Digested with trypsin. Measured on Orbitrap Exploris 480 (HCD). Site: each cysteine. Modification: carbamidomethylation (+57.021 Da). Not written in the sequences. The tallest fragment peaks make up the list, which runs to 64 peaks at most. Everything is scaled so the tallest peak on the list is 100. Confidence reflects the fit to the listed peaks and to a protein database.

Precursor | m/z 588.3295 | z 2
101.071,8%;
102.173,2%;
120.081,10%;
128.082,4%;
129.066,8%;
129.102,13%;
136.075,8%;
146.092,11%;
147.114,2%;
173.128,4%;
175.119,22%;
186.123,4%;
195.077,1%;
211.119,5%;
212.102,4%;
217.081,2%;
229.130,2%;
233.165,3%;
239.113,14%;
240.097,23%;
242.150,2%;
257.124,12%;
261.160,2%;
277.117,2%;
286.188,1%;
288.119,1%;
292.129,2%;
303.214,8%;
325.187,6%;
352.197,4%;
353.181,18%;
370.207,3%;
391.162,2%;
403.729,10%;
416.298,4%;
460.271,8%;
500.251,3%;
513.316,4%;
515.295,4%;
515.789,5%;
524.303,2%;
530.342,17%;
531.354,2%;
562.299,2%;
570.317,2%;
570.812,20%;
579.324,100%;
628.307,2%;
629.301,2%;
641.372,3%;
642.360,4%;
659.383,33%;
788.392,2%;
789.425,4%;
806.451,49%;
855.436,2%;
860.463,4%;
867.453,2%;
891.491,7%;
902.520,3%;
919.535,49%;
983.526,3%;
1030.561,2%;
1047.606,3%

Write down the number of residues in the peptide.
The peptide is 9 residues long.

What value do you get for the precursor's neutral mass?
1174.644 Da, found by subtracting 1.00728 from the m/z and multiplying the difference by 2.

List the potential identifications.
{"QQLFENIKR": "almost certain, 99%"}

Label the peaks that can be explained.
101.071 is a1, 120.081 is immonium F, 175.119 is y1, 229.130 is a2, 233.165 is internal-LF-28, 239.113 is b2-18, 240.097 is b2-17, 242.150 is internal-QL, 257.124 is b2, 261.160 is internal-LF, 277.117 is internal-FE, 286.188 is y2-17, 303.214 is y2, 352.197 is b3-18, 353.181 is b3-17, 370.207 is b3, 391.162 is internal-FEN, 403.729 is y6^2, 416.298 is y3, 460.271 is y7^2, 500.251 is b4-17, 513.316 is y4-17, 515.295 is y8-18^2, 515.789 is y8-17^2, 524.303 is y8^2, 530.342 is y4, 579.324 is prec-18^2, 628.307 is b5-18, 641.372 is y5-18, 642.360 is y5-17, 659.383 is y5, 789.425 is y6-17, 806.451 is y6, 855.436 is b7-18, 919.535 is y7, 983.526 is b8-18, 1030.561 is y8-17

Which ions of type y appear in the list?
y1, y2, y3, y4, y5, y6, y7 and y8.

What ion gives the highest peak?
The peak at m/z 579.324 comes from prec-18^2, that is, the whole peptide after loss of water.